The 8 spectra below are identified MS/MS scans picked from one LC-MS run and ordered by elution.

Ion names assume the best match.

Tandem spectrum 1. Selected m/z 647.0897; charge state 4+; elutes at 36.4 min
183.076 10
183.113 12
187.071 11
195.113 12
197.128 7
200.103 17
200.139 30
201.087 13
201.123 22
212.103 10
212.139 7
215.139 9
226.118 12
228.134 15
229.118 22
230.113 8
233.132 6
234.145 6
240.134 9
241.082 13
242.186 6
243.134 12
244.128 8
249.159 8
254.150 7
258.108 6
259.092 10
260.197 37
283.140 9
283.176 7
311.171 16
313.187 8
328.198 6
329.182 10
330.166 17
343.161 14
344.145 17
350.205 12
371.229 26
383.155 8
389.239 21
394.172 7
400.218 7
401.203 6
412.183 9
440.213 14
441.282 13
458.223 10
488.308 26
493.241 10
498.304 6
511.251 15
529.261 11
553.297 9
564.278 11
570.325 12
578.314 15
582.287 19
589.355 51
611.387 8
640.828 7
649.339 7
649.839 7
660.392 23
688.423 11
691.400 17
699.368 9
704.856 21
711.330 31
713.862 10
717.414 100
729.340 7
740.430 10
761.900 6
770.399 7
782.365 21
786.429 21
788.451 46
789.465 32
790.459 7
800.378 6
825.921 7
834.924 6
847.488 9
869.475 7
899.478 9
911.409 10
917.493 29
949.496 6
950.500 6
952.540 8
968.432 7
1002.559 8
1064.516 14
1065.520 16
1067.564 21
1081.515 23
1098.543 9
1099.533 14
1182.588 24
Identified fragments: 260.197 y2 +IK | 389.239 y3 +E | 488.308 y4 +V | 589.355 y5 +T | 660.392 y6 +A | 717.414 y7 +G | 788.451 y8 +A | 917.493 y9 +E | 187.071 b2 +EG | 529.261 b5 +VDK | 729.340 b7 +AE | 800.378 b8 +A | 1099.533 b11 +EGL | 713.862 b14^2 +KAQ | 770.399 b15^2 +L | 834.924 b16^2 +E | 242.186 y2-H2O | 371.229 y3-H2O | 350.205 y7-H2O^2 | 899.478 y9-H2O | 383.155 b4-H2O | 511.251 b5-H2O | 582.287 b6-H2O | 711.330 b7-H2O | 782.365 b8-H2O | 911.409 b9-H2O | 968.432 b10-H2O | 1081.515 b11-H2O | 640.828 b13-H2O^2 | 704.856 b14-H2O^2 | 825.921 b16-H2O^2 | 183.076 int AE-H2O | 183.113 int TV-H2O | 200.103 int AQ | 200.139 int KA | 201.087 int AE | 201.123 int TV | 212.103 int GAT-H2O | 215.139 int LE-CO | 229.118 int VE | 230.113 int GAT | 241.082 int EE-H2O | 243.134 int LE | 244.128 int DK | 258.108 int AEG | 259.092 int EE | 311.171 int KAE-H2O | 313.187 int AQL | 328.198 int KAQ | 329.182 int KAE | 330.166 int TVE | 400.218 int GVDK | 401.203 int ATVE | 441.282 int LKAQ
Peptide call: EGVDKAEAEGLKAQLEEAGATVEIK
Reliability: very high
Precursor mass error: +2.5 ppm; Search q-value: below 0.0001

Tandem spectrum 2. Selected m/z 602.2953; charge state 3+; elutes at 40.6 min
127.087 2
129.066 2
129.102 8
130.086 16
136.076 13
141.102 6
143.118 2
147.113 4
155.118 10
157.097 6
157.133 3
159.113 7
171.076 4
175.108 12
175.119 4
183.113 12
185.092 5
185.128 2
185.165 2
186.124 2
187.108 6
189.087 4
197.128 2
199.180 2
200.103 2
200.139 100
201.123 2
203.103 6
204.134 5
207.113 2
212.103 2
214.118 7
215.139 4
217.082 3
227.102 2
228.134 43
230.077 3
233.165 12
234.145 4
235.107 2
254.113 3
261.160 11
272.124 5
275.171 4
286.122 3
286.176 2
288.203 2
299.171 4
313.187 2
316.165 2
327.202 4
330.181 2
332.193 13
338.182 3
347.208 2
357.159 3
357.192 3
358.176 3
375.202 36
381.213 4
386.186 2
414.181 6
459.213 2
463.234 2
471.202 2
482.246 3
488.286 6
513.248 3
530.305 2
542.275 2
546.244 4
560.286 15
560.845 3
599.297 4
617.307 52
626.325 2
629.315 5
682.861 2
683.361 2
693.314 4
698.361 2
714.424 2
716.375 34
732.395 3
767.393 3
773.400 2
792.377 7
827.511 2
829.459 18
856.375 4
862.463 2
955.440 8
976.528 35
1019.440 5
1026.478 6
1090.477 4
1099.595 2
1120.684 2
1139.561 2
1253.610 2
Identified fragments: 175.119 y1 +R | 459.213 y3 +HM[Oxidation] | 546.244 y4 +S | 693.314 y5 +F | 856.375 y6 +Y | 1019.440 y7 +Y | 1090.477 y8 +A | 203.103 b2 +TT | 482.246 y4-CH4SO | 629.315 y5-CH4SO | 792.377 y6-CH4SO | 955.440 y7-CH4SO | 1026.478 y8-CH4SO | 1139.561 y9-CH4SO | 1253.610 y10-CH4SO | 185.092 b2-H2O | 272.124 b3-H2O | 175.108 a2 | 136.076 imm. Y
Peptide call: TTSVVNLAYYFSHM[Oxidation]R
Reliability: high
Precursor mass error: +1.5 ppm; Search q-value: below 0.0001
Probable second peptide in the scan: NIFLVGPMGAGK, charge 2, m/z 602.33; its peaks: 147.113 y1 | 204.134 y2 | 228.134 b2 | 275.171 y3 | 332.193 y4 | 375.202 b3 | 463.234 y5 | 488.286 b4 | 560.286 y6 | 617.307 y7 | 716.375 y8 | 829.459 y9 | 976.528 y10

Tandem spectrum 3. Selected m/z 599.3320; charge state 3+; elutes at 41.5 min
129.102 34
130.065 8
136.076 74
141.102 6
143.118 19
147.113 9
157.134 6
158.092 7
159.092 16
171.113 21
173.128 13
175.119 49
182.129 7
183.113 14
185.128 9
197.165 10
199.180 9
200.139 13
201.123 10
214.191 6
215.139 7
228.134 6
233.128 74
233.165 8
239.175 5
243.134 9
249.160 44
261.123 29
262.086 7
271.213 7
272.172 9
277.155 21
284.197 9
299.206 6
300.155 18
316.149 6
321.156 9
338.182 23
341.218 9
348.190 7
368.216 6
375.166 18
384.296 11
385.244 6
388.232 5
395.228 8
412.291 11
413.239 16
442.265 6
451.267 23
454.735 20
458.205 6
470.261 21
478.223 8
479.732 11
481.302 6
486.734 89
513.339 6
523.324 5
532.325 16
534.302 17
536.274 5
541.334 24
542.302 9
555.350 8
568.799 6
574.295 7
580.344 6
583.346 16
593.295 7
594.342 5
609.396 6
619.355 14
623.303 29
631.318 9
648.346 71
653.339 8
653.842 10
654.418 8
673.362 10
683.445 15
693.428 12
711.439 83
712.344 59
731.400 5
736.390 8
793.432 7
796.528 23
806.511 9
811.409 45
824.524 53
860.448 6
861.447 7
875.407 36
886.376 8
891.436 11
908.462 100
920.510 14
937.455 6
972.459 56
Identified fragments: 175.119 y1 +R | 338.182 y2 +Y | 451.267 y3 +L | 712.344 y5 +NM[Oxidation] | 875.407 y6 +Y | 972.459 y7 +P | 486.734 y7^2 | 299.206 b3 +KIG | 412.291 b4 +L | 541.334 b5 +E | 654.418 b6 +L | 711.439 b7 +G | 824.524 b8 +L | 673.362 b12^2 | 158.092 y1-NH3 | 321.156 y2-NH3 | 534.302 y4-CH4SO | 648.346 y5-CH4SO | 811.409 y6-CH4SO | 908.462 y7-CH4SO | 454.735 y7-CH4SO^2 | 478.223 y7-NH3^2 | 141.102 b3-H2O^2 | 523.324 b5-H2O | 693.428 b7-H2O | 806.511 b8-H2O | 214.191 a2 | 271.213 a3 | 384.296 a4 | 513.339 a5 | 683.445 a7 | 796.528 a8 | 284.197 int IGL | 300.155 int GLE | 375.166 int PYN | 413.239 int IGLE | 136.076 imm. Y
Peptide call: KIGLELGLPYNM[Oxidation]LYR
Reliability: very high
Precursor mass error: +2.2 ppm; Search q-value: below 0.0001
Probable second peptide in the scan: YLALLPYTDK, charge 2, m/z 598.83; its peaks: 147.113 y1 | 277.155 b2 | 348.190 b3 | 623.303 y5 | 736.390 y6 | 920.510 y8

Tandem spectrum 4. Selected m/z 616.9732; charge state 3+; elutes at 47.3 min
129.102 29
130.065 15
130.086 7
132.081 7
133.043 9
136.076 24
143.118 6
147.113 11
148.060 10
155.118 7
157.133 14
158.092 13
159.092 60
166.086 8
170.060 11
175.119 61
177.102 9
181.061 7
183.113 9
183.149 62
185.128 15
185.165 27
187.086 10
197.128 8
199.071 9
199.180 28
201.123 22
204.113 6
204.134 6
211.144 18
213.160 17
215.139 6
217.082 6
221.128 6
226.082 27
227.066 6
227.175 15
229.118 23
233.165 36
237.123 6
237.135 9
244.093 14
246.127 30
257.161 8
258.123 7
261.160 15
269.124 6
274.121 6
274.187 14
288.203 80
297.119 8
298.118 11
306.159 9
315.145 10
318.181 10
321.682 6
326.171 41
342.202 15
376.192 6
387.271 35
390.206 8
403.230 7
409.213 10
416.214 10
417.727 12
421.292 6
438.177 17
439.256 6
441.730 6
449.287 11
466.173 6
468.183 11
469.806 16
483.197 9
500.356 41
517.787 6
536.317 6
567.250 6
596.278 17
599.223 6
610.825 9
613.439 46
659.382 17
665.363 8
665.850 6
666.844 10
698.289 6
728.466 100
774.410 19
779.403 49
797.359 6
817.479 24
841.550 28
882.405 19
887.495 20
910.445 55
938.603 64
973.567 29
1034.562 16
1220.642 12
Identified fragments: 175.119 y1 +R | 288.203 y2 +L | 403.230 y3 +D | 659.382 y5 +QK | 774.410 y6 +D | 887.495 y7 +I | 1034.562 y8 +F | 517.787 y8^2 | 1220.642 y9 +W | 610.825 y9^2 | 244.093 b2 +EN | 158.092 y1-NH3 | 257.161 y4-H2O^2 | 321.682 y5-NH3^2 | 665.850 y10-H2O^2 | 226.082 b2-H2O | 227.066 b2-NH3 | 297.119 b3-H2O | 483.197 b4-H2O | 159.092 imm. W
Peptide call: ENAWQWFIDQKDLR
Reliability: very high
Precursor mass error: +1.2 ppm; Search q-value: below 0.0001
Probable second peptide in the scan: LVVHSENMPIDLLLVR, charge 3, m/z 616.69; its peaks: 213.160 b2 | 274.187 y2 | 387.271 y3 | 449.287 b4 | 500.356 y4 | 536.317 b5 | 613.439 y5 | 665.363 b6 | 728.466 y6 | 779.403 b7 | 841.550 y7 | 910.445 b8 | 938.603 y8

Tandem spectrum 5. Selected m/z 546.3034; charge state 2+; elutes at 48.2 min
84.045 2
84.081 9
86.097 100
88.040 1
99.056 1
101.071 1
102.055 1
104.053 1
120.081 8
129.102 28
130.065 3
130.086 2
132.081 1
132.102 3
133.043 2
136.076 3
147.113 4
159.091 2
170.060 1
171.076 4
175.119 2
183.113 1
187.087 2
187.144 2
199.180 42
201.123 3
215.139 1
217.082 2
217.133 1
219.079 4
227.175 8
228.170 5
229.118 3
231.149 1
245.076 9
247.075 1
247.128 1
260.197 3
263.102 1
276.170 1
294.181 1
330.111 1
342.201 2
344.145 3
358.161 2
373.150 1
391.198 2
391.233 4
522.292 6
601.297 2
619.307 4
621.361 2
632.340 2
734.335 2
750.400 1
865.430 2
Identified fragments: 132.102 y1 +L | 247.128 y2 +D | 522.292 y4 +KF | 621.361 y5 +V | 750.400 y6 +E | 865.430 y7 +D | 227.175 b2 +LL | 342.201 b3 +D | 229.118 y2-H2O | 199.180 a2 | 217.082 int DE-CO | 228.170 int VK | 245.076 int DE | 263.102 int FD | 276.170 int KF | 344.145 int DEV | 358.161 int LDE | 391.198 int KFD | 84.045 imm. E-H2O | 84.081 imm. K-NH3 | 86.097 imm. L/I | 88.040 imm. D | 102.055 imm. E | 120.081 imm. F
Peptide call: LLDEVKFDL
Reliability: very high
Precursor mass error: +1.1 ppm; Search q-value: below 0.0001

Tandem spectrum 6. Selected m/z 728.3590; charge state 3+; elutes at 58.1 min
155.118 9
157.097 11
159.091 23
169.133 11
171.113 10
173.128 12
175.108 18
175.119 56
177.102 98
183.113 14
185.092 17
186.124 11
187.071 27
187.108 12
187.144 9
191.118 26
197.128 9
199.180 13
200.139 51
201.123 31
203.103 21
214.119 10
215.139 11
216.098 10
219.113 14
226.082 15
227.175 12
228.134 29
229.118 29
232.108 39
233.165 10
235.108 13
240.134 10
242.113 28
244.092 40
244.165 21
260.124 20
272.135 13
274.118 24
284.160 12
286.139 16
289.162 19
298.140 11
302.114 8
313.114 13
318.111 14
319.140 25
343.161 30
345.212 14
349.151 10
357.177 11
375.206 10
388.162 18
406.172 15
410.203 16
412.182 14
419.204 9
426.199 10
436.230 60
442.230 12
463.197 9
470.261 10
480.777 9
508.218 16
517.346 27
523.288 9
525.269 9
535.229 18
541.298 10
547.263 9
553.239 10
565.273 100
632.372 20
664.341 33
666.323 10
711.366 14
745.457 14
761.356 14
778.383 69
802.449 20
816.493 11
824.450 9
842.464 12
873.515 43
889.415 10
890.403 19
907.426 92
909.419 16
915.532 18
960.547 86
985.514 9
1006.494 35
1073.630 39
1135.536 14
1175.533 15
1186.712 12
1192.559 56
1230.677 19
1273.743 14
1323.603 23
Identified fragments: 175.119 y1 +R | 289.162 y2 +N | 436.230 y3 +F | 565.273 y4 +E | 664.341 y5 +V | 778.383 y6 +N | 907.426 y7 +E | 1006.494 y8 +V | 1135.536 y9 +E | 1192.559 y10 +G | 1323.603 y11 +M | 203.103 b2 +TT | 260.124 b3 +G | 272.135 y2-NH3 | 419.204 y3-NH3 | 547.263 y4-H2O | 761.356 y6-NH3 | 889.415 y7-H2O | 890.403 y7-NH3 | 1175.533 y10-NH3 | 185.092 b2-H2O | 242.113 b3-H2O | 442.230 b5-H2O | 541.298 b6-H2O | 842.464 b9-H2O | 175.108 a2 | 286.139 int GEV | 318.111 int MGE | 343.161 int VEN
Peptide call: TTGISVSTLMGEVENVEFNR
Reliability: very high
Precursor mass error: -1.1 ppm; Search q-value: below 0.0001

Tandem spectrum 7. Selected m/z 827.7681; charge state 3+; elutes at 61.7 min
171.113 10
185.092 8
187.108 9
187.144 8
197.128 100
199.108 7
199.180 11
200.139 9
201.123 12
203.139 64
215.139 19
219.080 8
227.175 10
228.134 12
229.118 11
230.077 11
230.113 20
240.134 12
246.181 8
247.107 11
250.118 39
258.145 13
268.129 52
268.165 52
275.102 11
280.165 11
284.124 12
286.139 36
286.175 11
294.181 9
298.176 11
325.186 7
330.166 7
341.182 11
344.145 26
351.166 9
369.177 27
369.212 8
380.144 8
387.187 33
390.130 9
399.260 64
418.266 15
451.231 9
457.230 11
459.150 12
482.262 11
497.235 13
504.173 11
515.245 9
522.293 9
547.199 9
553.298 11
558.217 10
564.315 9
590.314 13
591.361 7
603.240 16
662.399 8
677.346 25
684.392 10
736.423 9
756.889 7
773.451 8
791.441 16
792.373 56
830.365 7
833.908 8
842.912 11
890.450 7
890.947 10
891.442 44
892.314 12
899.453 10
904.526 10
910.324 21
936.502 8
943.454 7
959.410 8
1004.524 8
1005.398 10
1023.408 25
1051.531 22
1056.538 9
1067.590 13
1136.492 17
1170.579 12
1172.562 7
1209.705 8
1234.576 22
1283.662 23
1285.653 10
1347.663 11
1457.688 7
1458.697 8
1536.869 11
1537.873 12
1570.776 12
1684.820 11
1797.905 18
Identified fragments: 203.139 y2 +AL | 399.260 y4 +PV | 684.392 y7 +PST | 286.139 b3 +GDL | 387.187 b4 +T | 515.245 b5 +Q | 1457.688 b13 | 1570.776 b14 +I | 1684.820 b15 +N | 842.912 b15^2 | 1797.905 b16 +L | 899.453 b16^2 | 268.129 b3-H2O | 369.177 b4-H2O | 497.235 b5-H2O | 833.908 b15-H2O^2 | 890.450 b16-H2O^2 | 890.947 b16-NH3^2 | 258.145 a3 | 268.165 int PVA | 280.165 int LPS-H2O | 298.176 int LPS | 325.186 int NLP | 330.166 int DLT | 369.212 int TPVA | 380.144 int SEY | 451.231 int IEAH | 482.262 int PSTPV | 553.298 int PSTPVA | 1458.697 b13 M+1
Peptide call: GDLTQSEYIEAHLINLPSTPVAL
Reliability: high
Precursor mass error: +1.0 ppm; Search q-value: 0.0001
Probable second peptide in the scan: AM[Oxidation]EGDGEGFIIIDDLVDSGDTAVK, charge 3, m/z 828.39; its peaks: 219.080 b2 | 246.181 y2 | 418.266 y4 | 590.314 y6 | 677.346 y7 | 792.373 y8 | 891.442 y9 | 910.324 b9 | 1004.524 y10 | 1023.408 b10 | 1136.492 b11 | 1234.576 y12 | 1347.663 y13

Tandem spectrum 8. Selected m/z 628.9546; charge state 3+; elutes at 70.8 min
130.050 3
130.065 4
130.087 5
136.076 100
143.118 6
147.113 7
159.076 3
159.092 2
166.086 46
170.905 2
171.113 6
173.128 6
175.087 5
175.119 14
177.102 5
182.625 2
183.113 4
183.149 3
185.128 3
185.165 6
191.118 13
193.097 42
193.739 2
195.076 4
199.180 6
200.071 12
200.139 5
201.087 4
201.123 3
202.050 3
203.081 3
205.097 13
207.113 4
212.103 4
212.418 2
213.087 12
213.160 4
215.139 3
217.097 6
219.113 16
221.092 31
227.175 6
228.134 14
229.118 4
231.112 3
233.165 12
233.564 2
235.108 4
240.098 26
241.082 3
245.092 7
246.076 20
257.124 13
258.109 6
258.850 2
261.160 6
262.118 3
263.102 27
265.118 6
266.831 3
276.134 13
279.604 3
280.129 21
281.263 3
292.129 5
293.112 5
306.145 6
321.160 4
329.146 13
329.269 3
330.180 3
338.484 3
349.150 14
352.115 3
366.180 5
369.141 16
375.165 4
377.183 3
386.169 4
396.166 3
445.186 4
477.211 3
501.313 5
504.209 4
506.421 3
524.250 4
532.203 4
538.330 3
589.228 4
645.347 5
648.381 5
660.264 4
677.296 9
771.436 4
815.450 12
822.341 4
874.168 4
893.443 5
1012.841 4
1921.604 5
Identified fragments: 166.086 y1 +F | 280.129 y2 +N | 221.092 b2 +GY | 349.150 b3 +Q | 477.211 b4 +Q | 677.296 b6 +EA | 262.118 y2-H2O | 263.102 y2-NH3 | 203.081 b2-H2O | 589.228 b5-NH3 | 660.264 b6-NH3 | 822.341 b7-H2O | 193.097 a2 | 321.160 a3 | 276.134 int GFA | 306.145 int TGF | 329.146 int QEA | 366.180 int FAF | 377.183 int TGFA | 386.169 int QQE | 136.076 imm. Y
Peptide call: GYQQEAYETGFAFLNF
Reliability: high
Precursor mass error: +2.8 ppm; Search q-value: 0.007

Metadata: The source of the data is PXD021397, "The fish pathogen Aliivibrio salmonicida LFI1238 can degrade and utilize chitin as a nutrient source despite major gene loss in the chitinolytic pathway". The sample was prepared from Aliivibrio salmonicida LFI1238. The study tests whether the fish pathogen Aliivibrio salmonicida LFI1238 can degrade and use chitin despite gene decay in its chitinolytic pathway. Proteomics was done on cultures grown on beta-chitin as the sole carbon source, split into supernatant, cell pellet and substrate-bound fractions, to detect the chitinase and lytic polysaccharide monooxygenases. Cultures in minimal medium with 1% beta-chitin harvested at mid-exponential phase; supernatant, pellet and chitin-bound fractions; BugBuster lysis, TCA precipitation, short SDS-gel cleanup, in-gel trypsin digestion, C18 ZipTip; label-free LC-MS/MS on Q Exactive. Conditions of this sample: strain: LFI1238; medium: minimal medium with 1% beta-chitin as sole carbon source; time: mid-exponential phase. The digestion used trypsin. Instrument used: Q Exactive. Fragmentation used: HCD.